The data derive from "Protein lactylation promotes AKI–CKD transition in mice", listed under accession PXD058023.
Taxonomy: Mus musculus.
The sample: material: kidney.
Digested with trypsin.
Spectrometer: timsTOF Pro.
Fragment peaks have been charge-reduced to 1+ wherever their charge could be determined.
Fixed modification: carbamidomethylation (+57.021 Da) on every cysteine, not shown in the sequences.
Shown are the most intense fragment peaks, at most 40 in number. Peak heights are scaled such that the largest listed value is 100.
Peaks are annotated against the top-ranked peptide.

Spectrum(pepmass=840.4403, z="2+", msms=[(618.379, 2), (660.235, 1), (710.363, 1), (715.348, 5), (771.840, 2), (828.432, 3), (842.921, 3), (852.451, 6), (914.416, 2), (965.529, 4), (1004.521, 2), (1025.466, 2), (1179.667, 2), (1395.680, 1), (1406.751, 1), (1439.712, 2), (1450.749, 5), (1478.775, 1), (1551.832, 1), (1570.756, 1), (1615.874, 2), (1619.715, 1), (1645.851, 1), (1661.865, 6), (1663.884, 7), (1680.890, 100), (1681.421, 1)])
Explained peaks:
y6: 618.379
y8: 852.451
y9: 965.529
y10: 1179.667
b5: 715.348
b6: 828.432
Candidate sequences:
1) IEEEK(+86.04)ISM(+15.99)ASLLSK - 40%
Measured neutral mass: 1678.866 Da